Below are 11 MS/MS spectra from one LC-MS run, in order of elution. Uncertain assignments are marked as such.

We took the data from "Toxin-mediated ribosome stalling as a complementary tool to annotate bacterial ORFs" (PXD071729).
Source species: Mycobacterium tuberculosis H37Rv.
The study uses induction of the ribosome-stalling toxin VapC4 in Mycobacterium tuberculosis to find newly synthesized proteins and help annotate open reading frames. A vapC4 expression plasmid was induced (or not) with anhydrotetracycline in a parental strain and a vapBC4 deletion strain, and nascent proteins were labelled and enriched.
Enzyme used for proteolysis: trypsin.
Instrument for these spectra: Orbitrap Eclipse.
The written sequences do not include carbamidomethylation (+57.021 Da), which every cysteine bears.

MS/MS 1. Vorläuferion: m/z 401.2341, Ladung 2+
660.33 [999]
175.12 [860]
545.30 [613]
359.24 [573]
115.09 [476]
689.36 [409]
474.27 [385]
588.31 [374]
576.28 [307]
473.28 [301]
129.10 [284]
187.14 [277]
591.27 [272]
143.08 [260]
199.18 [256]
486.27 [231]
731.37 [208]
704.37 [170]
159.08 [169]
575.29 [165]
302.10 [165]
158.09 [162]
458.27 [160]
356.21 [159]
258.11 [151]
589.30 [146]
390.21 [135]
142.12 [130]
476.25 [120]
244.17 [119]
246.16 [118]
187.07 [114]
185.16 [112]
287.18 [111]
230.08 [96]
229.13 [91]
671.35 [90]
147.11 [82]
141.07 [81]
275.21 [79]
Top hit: no peptide assigned
Several fragments fit a peptide of similar m/z: AADADLAR (2+, m/z 401.71): b2 143.08, y1 175.12, y2 246.16, b3 258.11, y3 359.24, y4 474.27, y5 545.30, y6 660.33, y7 731.37

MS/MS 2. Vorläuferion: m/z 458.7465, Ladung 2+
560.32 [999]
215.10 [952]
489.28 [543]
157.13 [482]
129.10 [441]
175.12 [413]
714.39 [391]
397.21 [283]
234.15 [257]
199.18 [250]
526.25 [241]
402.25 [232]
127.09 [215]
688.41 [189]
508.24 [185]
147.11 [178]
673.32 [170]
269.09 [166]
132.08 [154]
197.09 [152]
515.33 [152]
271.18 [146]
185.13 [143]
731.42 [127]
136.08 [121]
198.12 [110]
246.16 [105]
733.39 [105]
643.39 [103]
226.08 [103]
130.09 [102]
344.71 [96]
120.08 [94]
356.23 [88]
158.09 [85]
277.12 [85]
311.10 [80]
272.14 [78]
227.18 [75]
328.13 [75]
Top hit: SGEQLGVAR (highly likely, 90%)
Formula: C37H65N13O14 | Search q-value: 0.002 | Organism: Mycobacterium tuberculosis | Order not fixed by the main ion series: S1-E3, G6-V7
Peaks accounted for:
175.12  y1
246.16  y2
402.25  y4
515.33  y5
643.39  y6
158.09  y1-NH3

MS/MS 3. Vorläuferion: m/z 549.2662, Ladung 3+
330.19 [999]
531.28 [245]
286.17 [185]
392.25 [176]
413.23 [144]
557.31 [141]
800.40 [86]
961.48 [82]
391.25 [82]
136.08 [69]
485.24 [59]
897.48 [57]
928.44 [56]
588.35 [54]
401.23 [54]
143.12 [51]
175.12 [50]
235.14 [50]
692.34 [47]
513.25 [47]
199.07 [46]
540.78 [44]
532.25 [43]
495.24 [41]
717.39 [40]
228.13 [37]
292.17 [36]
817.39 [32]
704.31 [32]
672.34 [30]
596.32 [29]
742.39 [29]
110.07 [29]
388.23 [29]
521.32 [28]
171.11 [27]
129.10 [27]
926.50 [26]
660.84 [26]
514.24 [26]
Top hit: no reliable match
Several fragments fit a peptide of similar m/z: GLGAGADPEVGR (2+, m/z 549.78): b2 171.11, y1 175.12, b3 228.13, y5 557.31, y6 672.34, y8 800.40, y10 928.44

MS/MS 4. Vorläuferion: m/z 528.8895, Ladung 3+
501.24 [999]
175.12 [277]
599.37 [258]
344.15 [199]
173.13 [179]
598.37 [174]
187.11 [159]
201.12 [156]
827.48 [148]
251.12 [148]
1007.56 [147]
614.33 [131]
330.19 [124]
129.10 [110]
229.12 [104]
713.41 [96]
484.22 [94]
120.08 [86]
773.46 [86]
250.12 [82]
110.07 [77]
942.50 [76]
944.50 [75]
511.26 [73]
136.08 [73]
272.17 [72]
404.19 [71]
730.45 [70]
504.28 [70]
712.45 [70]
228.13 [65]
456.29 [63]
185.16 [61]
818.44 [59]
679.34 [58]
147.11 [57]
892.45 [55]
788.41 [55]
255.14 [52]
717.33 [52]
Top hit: no reliable match

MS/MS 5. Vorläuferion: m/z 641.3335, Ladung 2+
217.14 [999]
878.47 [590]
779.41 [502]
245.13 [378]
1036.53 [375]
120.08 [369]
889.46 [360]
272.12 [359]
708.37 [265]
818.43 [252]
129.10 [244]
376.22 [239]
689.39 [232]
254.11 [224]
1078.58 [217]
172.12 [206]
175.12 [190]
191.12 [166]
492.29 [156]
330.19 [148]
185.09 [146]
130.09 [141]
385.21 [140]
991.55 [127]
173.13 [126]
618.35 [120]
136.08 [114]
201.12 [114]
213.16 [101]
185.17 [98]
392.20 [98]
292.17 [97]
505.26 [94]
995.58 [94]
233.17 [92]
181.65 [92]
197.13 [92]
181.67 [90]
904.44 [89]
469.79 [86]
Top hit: no confident match
Several fragments fit a peptide of similar m/z: MLFAEALETQK (2+, m/z 640.83): b2 245.13, y3 376.22, b3 392.20, y4 505.26, y5 618.35, y6 689.39, y7 818.43, y8 889.46, y9 1036.53

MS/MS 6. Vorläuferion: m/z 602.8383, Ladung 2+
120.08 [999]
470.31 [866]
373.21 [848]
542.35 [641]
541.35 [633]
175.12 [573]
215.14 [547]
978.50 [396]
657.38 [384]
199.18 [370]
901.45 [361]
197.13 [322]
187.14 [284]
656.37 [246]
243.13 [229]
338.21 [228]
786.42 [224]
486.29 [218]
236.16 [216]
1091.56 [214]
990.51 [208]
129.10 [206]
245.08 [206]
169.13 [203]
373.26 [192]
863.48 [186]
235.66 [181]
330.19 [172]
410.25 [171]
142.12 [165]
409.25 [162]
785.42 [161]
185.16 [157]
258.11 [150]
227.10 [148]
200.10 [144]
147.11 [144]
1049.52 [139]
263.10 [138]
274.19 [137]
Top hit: ILDGGFLQSVR (highly likely, 85%); or something unlisted (less likely, 15%)
Formula: C54H89N15O16 | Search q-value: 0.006 | Organism: Mycobacterium tuberculosis | Order not fixed by the main ion series: G4-S9
Peaks accounted for:
175.12  y1
274.19  y2
863.48  y8
978.50  y9
199.18  a2
120.08  imm. F
Probably mixed in: ELLAAQEFDEDAPVVR (3+, m/z 601.30): b2 243.13, y3 373.26, y4 470.31, y5 541.35, y6 656.37, y7 785.42

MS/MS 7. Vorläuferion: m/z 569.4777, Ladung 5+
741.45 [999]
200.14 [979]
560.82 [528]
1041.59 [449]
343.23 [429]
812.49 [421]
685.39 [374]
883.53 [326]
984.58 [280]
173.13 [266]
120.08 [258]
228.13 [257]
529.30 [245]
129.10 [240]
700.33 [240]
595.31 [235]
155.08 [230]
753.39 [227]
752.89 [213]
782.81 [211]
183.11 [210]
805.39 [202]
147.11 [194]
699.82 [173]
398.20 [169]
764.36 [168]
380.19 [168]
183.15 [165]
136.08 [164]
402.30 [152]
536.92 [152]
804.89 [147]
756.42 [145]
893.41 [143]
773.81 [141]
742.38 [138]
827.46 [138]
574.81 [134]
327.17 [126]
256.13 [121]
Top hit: no reliable match

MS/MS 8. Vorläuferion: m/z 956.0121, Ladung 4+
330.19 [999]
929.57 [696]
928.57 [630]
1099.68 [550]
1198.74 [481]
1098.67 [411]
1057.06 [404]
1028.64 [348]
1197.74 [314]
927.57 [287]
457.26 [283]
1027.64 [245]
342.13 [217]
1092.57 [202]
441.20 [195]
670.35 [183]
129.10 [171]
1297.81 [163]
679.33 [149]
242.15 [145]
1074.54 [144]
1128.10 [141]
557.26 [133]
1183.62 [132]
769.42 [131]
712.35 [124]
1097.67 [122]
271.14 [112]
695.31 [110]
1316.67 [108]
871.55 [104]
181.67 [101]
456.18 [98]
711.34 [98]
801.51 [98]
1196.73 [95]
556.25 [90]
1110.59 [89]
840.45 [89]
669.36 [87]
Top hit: unassigned

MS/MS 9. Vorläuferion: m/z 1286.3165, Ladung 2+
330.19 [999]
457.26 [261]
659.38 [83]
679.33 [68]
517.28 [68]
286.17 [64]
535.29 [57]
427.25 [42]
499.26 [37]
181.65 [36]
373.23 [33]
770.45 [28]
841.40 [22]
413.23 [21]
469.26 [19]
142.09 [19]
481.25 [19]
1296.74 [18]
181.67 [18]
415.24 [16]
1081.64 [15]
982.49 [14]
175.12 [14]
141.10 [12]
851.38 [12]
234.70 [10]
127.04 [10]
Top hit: not identified

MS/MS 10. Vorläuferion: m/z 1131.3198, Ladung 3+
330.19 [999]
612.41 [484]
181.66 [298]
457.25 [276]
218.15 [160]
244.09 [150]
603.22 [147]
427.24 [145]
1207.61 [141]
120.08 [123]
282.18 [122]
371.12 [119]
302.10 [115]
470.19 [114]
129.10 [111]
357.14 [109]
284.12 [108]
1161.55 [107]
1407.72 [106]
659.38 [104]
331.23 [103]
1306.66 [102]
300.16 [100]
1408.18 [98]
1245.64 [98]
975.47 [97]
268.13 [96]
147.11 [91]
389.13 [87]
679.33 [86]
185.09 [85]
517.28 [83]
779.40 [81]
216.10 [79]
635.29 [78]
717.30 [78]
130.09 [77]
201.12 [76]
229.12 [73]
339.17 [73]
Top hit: not identified

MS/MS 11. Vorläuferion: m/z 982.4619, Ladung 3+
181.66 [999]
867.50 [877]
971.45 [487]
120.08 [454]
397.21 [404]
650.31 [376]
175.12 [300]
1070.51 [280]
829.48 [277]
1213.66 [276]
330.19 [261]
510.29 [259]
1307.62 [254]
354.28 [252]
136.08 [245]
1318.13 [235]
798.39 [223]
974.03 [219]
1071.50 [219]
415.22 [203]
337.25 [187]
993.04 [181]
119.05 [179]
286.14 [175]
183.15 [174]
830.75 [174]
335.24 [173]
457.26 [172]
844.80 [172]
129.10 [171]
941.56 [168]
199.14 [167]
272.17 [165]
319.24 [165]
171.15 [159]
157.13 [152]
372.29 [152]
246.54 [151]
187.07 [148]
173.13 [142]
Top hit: no confident match